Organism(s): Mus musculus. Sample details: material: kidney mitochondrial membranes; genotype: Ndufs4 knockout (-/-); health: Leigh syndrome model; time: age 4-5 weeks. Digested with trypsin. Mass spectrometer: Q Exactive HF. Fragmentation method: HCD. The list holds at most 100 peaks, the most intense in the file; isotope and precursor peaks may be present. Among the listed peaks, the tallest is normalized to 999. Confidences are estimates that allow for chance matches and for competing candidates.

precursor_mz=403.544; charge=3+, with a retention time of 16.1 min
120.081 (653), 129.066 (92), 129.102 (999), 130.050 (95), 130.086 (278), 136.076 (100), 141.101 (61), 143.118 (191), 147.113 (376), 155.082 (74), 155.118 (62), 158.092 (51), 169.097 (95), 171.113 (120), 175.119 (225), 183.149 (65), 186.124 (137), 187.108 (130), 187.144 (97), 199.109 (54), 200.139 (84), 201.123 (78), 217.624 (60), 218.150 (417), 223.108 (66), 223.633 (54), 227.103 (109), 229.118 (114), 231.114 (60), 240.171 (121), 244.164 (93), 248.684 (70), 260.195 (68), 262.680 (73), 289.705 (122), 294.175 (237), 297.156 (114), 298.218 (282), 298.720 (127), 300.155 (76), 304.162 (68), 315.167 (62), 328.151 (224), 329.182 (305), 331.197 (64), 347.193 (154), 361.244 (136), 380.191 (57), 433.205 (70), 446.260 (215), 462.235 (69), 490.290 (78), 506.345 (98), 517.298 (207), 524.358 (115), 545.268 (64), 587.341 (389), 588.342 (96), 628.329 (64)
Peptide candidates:
1. GKEFTEAVEAK - almost certain, 99%
PTMs: none; Calculated mass: 1207.6085 Da; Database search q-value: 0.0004; Observed mass: 1207.610 Da; Residues the ladder does not order: G1-K2, T5-E6
Peak identities: 120.08 imm. F, 129.10 y1-H2O+, 130.09 y1-NH3+, 147.11 y1+, 169.10 b2-NH3+, 186.12 b2+, 200.14 y2-H2O+, 201.12 y2-NH3+, 218.15 y2+, 223.11 b4-NH3++, 223.63 y4++, 297.16 b3-H2O+, 300.16 EAV internal, 315.17 b3+, 329.18 y3-H2O+, 347.19 y3+, 446.26 y4+, 462.24 b4+, 517.30 y5+, 545.27 b5-H2O+, 628.33 y6-H2O+